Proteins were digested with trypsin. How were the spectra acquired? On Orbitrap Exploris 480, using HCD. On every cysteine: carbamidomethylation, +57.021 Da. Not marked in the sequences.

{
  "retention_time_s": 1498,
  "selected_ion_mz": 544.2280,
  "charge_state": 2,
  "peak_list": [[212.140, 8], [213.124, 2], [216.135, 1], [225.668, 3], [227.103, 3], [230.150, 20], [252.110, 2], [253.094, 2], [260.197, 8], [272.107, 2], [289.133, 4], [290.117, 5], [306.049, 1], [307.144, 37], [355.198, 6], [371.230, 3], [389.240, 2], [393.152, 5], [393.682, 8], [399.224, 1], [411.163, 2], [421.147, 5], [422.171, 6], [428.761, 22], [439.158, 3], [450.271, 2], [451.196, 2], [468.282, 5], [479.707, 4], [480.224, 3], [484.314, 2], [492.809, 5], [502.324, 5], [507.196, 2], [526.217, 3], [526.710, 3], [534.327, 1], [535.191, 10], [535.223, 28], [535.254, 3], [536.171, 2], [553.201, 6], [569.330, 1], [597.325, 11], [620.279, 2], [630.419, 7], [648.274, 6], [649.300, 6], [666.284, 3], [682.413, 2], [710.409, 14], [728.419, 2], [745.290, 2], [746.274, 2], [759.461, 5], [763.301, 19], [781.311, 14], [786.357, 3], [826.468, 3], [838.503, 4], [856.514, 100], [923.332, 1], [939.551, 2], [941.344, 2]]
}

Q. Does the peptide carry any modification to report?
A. The answer is no.

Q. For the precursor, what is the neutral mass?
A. The value is 1086.441 Da, the product of (m/z − 1.00728) and 2.

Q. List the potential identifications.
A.
1. EGDHNIDCK (99%)

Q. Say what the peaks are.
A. y2 307.144; precursor-H2O^2 535.223; b7-H2O 763.301; b7 781.311; b5-H2O 535.191; y6^2 393.682; y5 649.300; y3 422.171; b5 553.201; b6-H2O 648.274; b4-H2O 421.147; y2-NH3 290.117; y2-H2O 289.133; y8^2 479.707; b4 439.158; b6 666.284; int. DHNI 480.224; y6 786.357; y4 535.254; y7^2 451.196; a4 411.163; b8 941.344; b5-NH3 536.171; b8-H2O 923.332

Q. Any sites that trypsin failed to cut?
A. There are none.

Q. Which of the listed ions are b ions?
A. b4, b5, b6, b7 and b8.

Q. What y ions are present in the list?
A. y2, y3, y4, y5, y6, y7 and y8.